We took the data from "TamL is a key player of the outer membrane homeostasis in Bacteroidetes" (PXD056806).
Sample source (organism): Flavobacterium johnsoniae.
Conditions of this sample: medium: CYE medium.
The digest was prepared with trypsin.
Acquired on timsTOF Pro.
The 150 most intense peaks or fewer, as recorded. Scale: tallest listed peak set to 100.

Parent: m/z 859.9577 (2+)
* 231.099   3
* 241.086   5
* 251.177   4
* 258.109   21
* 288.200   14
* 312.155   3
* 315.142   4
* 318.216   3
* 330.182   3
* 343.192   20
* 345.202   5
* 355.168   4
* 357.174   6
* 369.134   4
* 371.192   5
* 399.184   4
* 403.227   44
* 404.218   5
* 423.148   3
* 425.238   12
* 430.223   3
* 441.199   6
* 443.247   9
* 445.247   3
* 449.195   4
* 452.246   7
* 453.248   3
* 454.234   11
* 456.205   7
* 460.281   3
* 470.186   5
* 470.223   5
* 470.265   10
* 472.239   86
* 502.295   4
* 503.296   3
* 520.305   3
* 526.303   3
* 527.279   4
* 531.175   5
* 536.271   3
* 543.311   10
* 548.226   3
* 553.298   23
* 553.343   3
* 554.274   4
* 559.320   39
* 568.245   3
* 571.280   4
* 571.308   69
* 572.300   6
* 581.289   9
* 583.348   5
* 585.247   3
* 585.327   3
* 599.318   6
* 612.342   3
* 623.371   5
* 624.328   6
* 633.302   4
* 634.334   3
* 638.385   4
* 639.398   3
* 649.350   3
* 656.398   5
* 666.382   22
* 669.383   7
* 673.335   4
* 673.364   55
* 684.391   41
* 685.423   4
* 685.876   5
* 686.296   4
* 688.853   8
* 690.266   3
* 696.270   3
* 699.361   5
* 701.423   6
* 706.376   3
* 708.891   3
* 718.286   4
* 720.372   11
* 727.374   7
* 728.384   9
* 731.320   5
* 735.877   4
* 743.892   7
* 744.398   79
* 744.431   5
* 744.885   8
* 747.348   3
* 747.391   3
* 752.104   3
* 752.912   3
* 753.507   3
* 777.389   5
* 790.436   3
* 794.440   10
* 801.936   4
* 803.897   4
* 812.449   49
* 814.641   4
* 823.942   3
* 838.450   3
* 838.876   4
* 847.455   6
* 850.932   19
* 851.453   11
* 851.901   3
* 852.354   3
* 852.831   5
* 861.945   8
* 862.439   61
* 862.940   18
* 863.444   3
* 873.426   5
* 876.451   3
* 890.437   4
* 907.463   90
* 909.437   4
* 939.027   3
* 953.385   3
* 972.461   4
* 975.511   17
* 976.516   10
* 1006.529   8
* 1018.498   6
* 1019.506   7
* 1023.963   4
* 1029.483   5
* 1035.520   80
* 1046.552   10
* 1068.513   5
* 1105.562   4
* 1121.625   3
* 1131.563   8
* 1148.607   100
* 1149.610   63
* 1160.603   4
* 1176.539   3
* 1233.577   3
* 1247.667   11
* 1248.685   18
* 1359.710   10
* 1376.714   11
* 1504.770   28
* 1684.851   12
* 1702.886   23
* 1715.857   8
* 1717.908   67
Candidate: TLQEVLQYANGVDIR (99%)
Modifications: none | Molecular formula: C75H123N21O25 | Theoretical neutral mass: 1717.8999 Da | Mass error: +0.6 ppm | Intensity explained: 61% | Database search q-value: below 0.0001 | Observed mass: 1717.901 Da
Peak assignments: 288.200 = y2 +IR, 403.227 = y3 +D, 502.295 = y4 +V, 559.320 = y5 +G, 673.364 = y6 +N, 744.398 = y7 +A, 907.463 = y8 +Y, 454.234 = y8(2+), 1035.520 = y9 +Q, 1148.607 = y10 +L, 1247.667 = y11 +V, 1376.714 = y12 +E, 688.853 = y12(2+), 1504.770 = y13 +Q, 343.192 = b3 +TLQ, 472.239 = b4 +E, 571.308 = b5 +V, 684.391 = b6 +L, 812.449 = b7 +Q, 975.511 = b8 +Y, 1046.552 = b9 +A, 1160.603 = b10 +N, 727.374 = y7-17, 890.437 = y8-17, 1018.498 = y9-17, 1131.563 = y10-17, 743.892 = y13-18(2+), 553.298 = b5-18, 554.274 = b5-17, 666.382 = b6-18, 794.440 = b7-18, 543.311 = a5, 656.398 = a6, 851.453 = prec-17(2+), 258.109 = QE internal, 357.174 = QEV internal, 371.192 = LQE internal, 976.516 = b8 isotope, 1019.506 = y9-17 isotope, 1149.610 = y10 isotope